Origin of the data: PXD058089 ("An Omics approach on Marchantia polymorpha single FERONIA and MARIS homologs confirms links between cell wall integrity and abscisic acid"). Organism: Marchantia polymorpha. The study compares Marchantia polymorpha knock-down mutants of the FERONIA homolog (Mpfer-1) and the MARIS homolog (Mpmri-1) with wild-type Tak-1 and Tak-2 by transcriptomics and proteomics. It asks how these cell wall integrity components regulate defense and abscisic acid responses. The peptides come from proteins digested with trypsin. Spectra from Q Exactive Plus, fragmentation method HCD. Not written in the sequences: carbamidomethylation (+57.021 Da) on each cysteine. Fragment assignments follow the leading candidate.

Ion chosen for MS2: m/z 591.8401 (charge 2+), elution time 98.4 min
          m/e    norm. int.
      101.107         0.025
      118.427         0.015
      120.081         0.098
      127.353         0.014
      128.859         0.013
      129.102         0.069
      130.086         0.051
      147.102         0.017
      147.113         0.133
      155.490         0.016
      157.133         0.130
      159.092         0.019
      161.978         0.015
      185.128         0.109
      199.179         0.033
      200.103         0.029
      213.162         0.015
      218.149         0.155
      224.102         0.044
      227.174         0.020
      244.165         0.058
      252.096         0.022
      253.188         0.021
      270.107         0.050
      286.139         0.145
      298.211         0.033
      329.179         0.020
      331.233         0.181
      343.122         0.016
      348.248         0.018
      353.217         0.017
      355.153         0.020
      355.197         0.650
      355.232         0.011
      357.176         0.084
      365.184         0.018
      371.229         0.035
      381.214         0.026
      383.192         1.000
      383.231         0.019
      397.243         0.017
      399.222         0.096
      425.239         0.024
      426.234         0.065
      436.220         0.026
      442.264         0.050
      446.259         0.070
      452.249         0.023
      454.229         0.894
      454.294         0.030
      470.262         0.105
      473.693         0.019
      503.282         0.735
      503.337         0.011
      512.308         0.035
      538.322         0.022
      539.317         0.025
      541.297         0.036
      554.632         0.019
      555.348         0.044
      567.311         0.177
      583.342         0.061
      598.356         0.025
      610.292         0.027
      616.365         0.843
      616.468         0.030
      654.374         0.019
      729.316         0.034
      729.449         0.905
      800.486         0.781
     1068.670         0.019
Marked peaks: 147.113 is y(1) | 218.149 is y(2) | 331.233 is y(3) | 446.259 is y(4) | 503.282 is y(5) | 616.365 is y(6) | 729.449 is y(7) | 800.486 is y(8) | 270.107 is b(3) | 383.192 is b(4) | 454.229 is b(5) | 567.311 is b(6) | 129.102 is y(1)-18 | 130.086 is y(1)-17 | 598.356 is y(6)-18 | 252.096 is b(3)-18 | 365.184 is b(4)-18 | 436.220 is b(5)-18 | 355.197 is a(4) | 426.234 is a(5) | 539.317 is a(6) | 157.133 is internal-AL-28 | 185.128 is internal-AL | 199.179 is internal-LL-28 | 227.174 is internal-LL | 286.139 is internal-LGD | 298.211 is internal-LAL | 355.232 is internal-ALLG | 357.176 is internal-GDLA | 399.222 is internal-LLGD | 101.107 is immonium K
Possible identities:
#1 (-17.03)-QSALALLGDLAK: 99%
Modifications: cyclisation to pyroglutamate on the N-terminus | Formula: C53H91N13O17 | Matched intensity: 87% | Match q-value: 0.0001 | Precursor neutral mass: 1181.666 Da | Order not shown by the fragments: Q1-A3